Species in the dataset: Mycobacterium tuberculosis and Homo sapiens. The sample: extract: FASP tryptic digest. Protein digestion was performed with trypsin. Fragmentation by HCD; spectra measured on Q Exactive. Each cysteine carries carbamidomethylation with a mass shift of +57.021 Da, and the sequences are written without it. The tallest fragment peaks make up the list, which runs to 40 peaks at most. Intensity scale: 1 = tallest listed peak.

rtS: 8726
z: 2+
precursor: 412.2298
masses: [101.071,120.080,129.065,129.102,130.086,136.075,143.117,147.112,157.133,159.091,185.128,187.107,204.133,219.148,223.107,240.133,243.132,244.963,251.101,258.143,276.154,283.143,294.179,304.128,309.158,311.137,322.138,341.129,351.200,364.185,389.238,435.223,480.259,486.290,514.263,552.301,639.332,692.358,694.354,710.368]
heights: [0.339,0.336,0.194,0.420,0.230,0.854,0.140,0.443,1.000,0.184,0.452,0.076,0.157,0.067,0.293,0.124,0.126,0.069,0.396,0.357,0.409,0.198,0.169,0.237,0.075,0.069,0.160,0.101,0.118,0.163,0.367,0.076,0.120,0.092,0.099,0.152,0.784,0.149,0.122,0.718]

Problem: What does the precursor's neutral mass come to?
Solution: That works out to 822.445 Da: (m/z − 1.00728) × 2.

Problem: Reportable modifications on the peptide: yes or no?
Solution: No modification to report.

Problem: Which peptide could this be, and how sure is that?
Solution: LASYLEK
Confidence: very strong, 99%

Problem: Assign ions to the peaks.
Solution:
129.102 → y1-H2O
130.086 → y1-NH3
136.075 → imm Y
147.112 → y1
157.133 → a2
185.128 → b2
223.107 → int. SY-CO
243.132 → int. LE
251.101 → int. SY
258.143 → y2-H2O
276.154 → y2
304.128 → int. ASY-H2O
322.138 → int. ASY
364.185 → int. SYL
389.238 → y3
435.223 → b4
552.301 → y4
639.332 → y5
692.358 → y6-H2O
710.368 → y6